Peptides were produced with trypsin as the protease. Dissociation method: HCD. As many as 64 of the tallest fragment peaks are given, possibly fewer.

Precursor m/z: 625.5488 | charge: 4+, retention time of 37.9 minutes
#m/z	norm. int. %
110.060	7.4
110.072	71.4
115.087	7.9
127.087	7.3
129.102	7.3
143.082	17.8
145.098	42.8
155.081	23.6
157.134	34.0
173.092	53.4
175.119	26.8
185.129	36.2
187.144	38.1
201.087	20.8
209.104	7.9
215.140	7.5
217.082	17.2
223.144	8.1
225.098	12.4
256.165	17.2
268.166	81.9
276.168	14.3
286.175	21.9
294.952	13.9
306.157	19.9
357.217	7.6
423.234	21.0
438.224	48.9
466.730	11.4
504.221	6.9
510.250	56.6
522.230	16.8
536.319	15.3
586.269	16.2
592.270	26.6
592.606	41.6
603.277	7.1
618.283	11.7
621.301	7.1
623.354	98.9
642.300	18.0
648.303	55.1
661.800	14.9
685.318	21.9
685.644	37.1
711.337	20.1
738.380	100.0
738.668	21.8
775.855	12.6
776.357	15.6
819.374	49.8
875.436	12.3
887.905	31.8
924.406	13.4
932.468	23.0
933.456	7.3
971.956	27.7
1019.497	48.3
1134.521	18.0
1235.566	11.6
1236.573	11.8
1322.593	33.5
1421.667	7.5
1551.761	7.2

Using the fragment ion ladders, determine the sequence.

The 4+ precursor ion, m/z 625.5488, has neutral mass 2498.166 Da.

y series, reading in from the C-terminus, initial value water plus a proton (19.018):
y1 175.119: +156.101 = R
y2 276.168: +101.049 = T
y3 423.234: +147.066 = F
y4 536.319: +113.085 = L/I
y5 623.354: +87.035 = S
y6 738.380: +115.026 = D
y7 875.436: +137.056 = H
y8 932.468: +57.032 = G
y9 1019.497: +87.029 = S
y10 1134.521: +115.024 = D
y11 1235.566: +101.045 = T
y12 1322.593: +87.027 = S
y13 1421.667: +99.074 = V
Gap between the last y ion and the whole peptide (MH+): 1077.51 = a gap, not read here

b ladder as read from the N-terminus, with a proton (1.007) as the base:
b2 173.092: +172.085 = a mass that would fit A + T
b3 286.175: +113.083 = L/I
b4 357.217: +71.042 = A

Given the precursor mass, the b ion at 357.217 and the y ion at 1421.667 break bonds that are 721.30 apart: a gap, not read here

Sequence with mass gaps: <172.085>LA<721.30>VSTDSGHDSLFTR. Read L as L or I.

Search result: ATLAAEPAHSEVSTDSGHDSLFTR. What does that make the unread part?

172.085 Da is AT, whose residues add up to 172.085.
721.30 Da is AEPAHSE, whose residues add up to 721.303.
Whole peptide: calculated 2498.167 Da, measured 2498.166.

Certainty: very high, 99%
Explained peaks:
mz,ion
175.119,y1
276.168,y2
423.234,y3
536.319,y4
623.354,y5
738.380,y6
875.436,y7
438.224,y7^2+
932.468,y8
466.730,y8^2+
1019.497,y9
510.250,y9^2+
1134.521,y10
1235.566,y11
618.283,y11^2+
1322.593,y12
661.800,y12^2+
1421.667,y13
711.337,y13^2+
775.855,y14^2+
819.374,y15^2+
887.905,y16^2+
592.270,y16^3+
971.956,y18^2+
648.303,y18^3+
738.668,y21^3+
776.357,y22^3+
173.092,b2
286.175,b3
357.217,b4
155.081,b2-H2O
268.166,b3-H2O
145.098,a2
621.301,precursor-NH3^4+
115.087,internal AA-CO
143.082,internal AA
157.134,internal LA-CO
185.129,internal LA
187.144,internal TL-CO
201.087,internal AE
209.104,internal AH
215.140,internal TL
217.082,internal SE
225.098,internal HS
256.165,internal LAA
306.157,internal PAH
522.230,internal PAHSE
110.072,imm(H)
592.606,y16^3+ M+1
1236.573,y11 M+1